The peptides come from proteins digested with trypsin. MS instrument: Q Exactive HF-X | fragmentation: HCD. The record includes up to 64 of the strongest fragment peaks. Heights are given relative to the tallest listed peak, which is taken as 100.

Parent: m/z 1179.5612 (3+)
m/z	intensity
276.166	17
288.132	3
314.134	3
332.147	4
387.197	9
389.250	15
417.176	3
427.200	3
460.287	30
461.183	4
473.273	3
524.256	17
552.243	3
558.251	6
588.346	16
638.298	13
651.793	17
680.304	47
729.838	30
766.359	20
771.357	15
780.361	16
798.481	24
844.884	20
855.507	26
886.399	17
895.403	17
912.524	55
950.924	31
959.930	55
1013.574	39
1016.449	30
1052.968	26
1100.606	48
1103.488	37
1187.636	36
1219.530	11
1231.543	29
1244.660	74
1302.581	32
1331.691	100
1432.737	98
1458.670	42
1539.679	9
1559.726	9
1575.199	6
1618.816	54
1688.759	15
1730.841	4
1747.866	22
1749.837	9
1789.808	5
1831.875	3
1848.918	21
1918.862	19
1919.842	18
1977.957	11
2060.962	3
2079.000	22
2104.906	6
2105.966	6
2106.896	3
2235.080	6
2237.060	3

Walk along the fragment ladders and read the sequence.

The precursor has m/z 1179.5612 and charge 3+, which gives a neutral mass of 3535.662 Da.

Starting from water plus a proton (19.018), the y series reads from the C-terminus:
y2 276.166: +257.148 = possibly E + K, or R + T (order not shown)
y3 389.250: +113.084 = L/I
y4 460.287: +71.037 = A
y5 588.346: +128.059 = Q
y7 798.481: +210.135 = possibly L/I + P (order not shown)
y8 855.507: +57.026 = G
y9 912.524: +57.017 = G
y10 1013.574: +101.050 = T
y11 1100.606: +87.032 = S
y12 1187.636: +87.030 = S
y13 1244.660: +57.024 = G
y14 1331.691: +87.031 = S
y15 1432.737: +101.046 = T
y16 1618.816: +186.079 = W
y17 1747.866: +129.050 = E
y18 1848.918: +101.052 = T
y19 1977.957: +129.039 = E
y20 2079.000: +101.043 = T
y22 2235.080: +156.080 = possibly G + V (order not shown)
MH+ - last y ion: 1301.59 = a gap, not read here

b ladder (N-terminus first), start = proton (1.007):
b 387.197: +386.190 = a gap, not read here
b 524.256: +137.059 = H
b 638.298: +114.042 = N
b 766.359: +128.061 = Q
b 1016.449: +250.090 = possibly C + F, or S + Y (order not shown)
b 1103.488: +87.039 = S
b 1231.543: +128.055 = Q
b 1302.581: +71.038 = A
b 1458.670: +156.089 = possibly R, or G + V (order not shown)
b 1559.726: +101.056 = T
b 1688.759: +129.033 = E
b 1789.808: +101.049 = T
b 1918.862: +129.054 = E

What the steps support is {386.190}HNQ{250.090}SQA{156.089}TETEWTSGSSTGG{210.135}QAL{257.148}; they leave the rest open. I and L are not distinguished.

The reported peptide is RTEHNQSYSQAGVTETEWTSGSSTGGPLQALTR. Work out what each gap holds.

RTE weighs 386.191, for the gap of 386.190.
SY weighs 250.095, for the gap of 250.090.
GV weighs 156.090, for the gap of 156.089.
PL weighs 210.137, for the gap of 210.135.
TR weighs 257.149, for the gap of 257.148.
Total: 3535.656 Da calculated, 3535.662 Da from the precursor.

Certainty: 99%
Annotation:
1331.691  y14
1432.737  y15
1244.660  y13
912.524  y9
959.930  b17++
1618.816  y16
1100.606  y11
680.304  b12++
1458.670  b13
1013.574  y10
1103.488  b9
1187.636  y12
1302.581  b11
950.924  b17-H2O++
729.838  b13++
460.287  y4
1016.449  b8
1231.543  b10
1052.968  b18++
855.507  y8
798.481  y7
1747.866  y17
2079.000  y20
1848.918  y18
844.884  b15++
766.359  b6
1918.862  b17
895.403  b16++
276.166  y2
651.793  b11++
886.399  b16-H2O++
524.256  b4
780.361  b14++
588.346  y5
771.357  b14-H2O++
389.250  y3
1688.759  b15
638.298  b5
1977.957  y19
387.197  b3
1559.726  b14
2235.080  y22
1789.808  b16
332.147  int(TET)
1730.841  y17-NH3
417.176  int(TEW)
314.134  int(TET-H2O)
552.243  b9++
427.200  b7++
1831.875  y18-NH3
288.132  int(WT)